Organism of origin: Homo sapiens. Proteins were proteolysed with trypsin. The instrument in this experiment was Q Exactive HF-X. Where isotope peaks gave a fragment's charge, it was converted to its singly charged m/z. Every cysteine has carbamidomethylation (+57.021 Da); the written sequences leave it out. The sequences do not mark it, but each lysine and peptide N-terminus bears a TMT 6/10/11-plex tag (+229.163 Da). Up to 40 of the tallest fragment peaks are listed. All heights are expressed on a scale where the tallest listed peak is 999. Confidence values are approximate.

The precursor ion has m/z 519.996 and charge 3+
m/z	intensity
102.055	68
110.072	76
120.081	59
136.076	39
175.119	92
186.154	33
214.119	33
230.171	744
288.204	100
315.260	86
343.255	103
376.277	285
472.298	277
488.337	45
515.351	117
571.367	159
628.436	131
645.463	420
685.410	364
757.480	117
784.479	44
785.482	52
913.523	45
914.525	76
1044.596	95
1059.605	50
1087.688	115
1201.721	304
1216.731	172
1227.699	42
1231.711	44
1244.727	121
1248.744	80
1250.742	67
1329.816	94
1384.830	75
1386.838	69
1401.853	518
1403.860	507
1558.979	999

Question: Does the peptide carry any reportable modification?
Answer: Modifications to report: none.

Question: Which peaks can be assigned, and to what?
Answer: 376.277: y1 +K | 645.463: y3 +LR | 343.255: b1 +I | 472.298: b2 +E | 571.367: b3 +V | 685.410: b4 +N | 784.479: b5 +V | 913.523: b6 +E | 515.351: y2-17 | 628.436: y3-17 | 757.480: y4-17 | 315.260: a1 | 102.055: imm. E | 230.171: intact tag

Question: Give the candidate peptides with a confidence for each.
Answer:
#1 IEVNVELRK (99%)

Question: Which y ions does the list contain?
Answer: y1 and y3.